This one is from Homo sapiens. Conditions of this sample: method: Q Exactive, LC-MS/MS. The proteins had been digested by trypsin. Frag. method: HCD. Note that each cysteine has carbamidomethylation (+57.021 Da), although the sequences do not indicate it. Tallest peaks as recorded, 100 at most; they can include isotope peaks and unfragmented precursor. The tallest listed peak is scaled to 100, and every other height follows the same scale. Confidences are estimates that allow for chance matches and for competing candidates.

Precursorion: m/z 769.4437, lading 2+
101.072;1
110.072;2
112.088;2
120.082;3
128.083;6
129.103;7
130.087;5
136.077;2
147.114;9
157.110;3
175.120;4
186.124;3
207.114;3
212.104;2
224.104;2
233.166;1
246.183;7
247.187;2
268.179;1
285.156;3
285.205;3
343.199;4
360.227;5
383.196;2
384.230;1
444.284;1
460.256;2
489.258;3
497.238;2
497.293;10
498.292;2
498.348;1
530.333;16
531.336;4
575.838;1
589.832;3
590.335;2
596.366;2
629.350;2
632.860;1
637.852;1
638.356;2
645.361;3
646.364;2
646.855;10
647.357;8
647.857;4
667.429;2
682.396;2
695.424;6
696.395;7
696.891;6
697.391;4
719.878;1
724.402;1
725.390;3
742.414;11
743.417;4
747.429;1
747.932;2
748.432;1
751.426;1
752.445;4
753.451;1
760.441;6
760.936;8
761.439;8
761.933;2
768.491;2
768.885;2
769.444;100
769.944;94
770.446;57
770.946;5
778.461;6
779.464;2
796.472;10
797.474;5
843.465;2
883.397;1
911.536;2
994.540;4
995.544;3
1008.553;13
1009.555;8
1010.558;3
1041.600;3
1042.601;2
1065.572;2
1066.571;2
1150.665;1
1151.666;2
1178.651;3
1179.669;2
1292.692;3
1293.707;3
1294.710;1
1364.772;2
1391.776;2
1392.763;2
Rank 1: RKPDVVTPN[Deamidated]GLNVK
Estimated confidence: 99%
Could also be: n/a
Error: +6.8 ppm
Bonds covered: 10 of 13
Source protein: Glycogen [starch] synthase, liver (GYS2, P54840)
Taxon: Homo sapiens
Order not fixed by the main ion series: R1-K2, P3-D4
Identified fragments: imm. R-17 (112.088), y1-18 (129.103), y1-17 (130.087), y1 (147.114), y2 (246.183), y2+i (247.187), b2-17 (268.179), int. GLN (285.156), b2 (285.205), y3-17 (343.199), y3 (360.227), int. PN[Deamidated]GL (383.196), int. PN[Deamidated]GLN (497.238), y5 (530.333), y5+i (531.336), b11(2+) (589.832), b11(2+)+i (590.335), b12-18(2+) (637.852), b12-18(2+)+i (638.356), y6 (645.361), y6+i (646.364), b12(2+) (646.855), b12(2+)+i (647.357), b12(2+)+2i (647.857), a6 (667.429), b6 (695.424), b13(2+) (696.395), b13(2+)+i (696.891), b13(2+)+2i (697.391), y7-17 (725.390), y7 (742.414), y7+i (743.417), precursor-18(2+) (760.441), precursor-17(2+) (760.936), precursor-17(2+)+i (761.439), precursor(2+) (769.444), precursor(2+)+i (769.944), precursor(2+)+2i (770.446), precursor(2+)+3i (770.946), b7-18 (778.461), b7-18+i (779.464), b7 (796.472), b7+i (797.474), y8 (843.465), b9 (1008.553), b9+i (1009.555), b9+2i (1010.558), y10 (1041.600), y10+i (1042.601), b10 (1065.572), b10+i (1066.571), a11 (1150.665), a11+i (1151.666), b11 (1178.651), b12 (1292.692), b13 (1391.776)